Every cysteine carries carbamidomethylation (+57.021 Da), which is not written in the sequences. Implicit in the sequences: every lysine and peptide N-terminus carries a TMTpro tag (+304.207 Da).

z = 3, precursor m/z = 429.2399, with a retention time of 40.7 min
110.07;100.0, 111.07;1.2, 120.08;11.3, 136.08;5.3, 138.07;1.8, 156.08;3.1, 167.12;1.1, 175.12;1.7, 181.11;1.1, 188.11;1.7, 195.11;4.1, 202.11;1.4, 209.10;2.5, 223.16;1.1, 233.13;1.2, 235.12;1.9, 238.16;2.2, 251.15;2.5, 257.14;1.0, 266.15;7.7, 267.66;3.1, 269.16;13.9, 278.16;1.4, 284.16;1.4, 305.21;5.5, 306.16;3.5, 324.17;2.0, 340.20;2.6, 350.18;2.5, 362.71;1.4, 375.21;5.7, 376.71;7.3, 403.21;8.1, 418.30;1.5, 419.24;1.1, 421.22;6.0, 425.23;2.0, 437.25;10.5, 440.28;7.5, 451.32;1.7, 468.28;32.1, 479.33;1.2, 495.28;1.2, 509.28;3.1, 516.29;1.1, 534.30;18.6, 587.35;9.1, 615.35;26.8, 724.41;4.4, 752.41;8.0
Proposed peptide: YFHPPAHL (99%)
Chemical formula: C57[13C]7H89N13[15N]2O13
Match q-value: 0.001
Order taken from the database: H7-L8
Peak identities: 110.07: immonium H | 120.08: immonium F | 136.08: immonium Y | 167.12: int(PP-CO) | 181.11: int(AH-CO) | 195.11: int(PP) | 209.10: int(AH) | 235.12: int(HP) | 251.15: y2-H2O | 266.15: int(PPA) | 267.66: y5++ | 269.16: y2 | 305.21: cleaved tag | 306.16: int(PAH) | 340.20: y3 | 376.71: b3++ | 403.21: int(HPPA) | 419.24: y4-H2O | 425.23: b4++ | 437.25: y4 | 440.28: a1 | 468.28: b1 | 509.28: b6++ | 534.30: y5 | 587.35: a2 | 615.35: b2 | 724.41: a3 | 752.41: b3

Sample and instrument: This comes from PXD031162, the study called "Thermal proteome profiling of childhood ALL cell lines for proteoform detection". The sample under study is from Homo sapiens. Recorded for this sample: material: cells; health: childhood B cell precursor acute lymphoblastic leukemia; extract: soluble protein after heat treatment; fraction: 55. The protein sample was treated with trypsin for digestion. For these measurements the instrument was Q Exactive HF and fragmentation was done by HCD.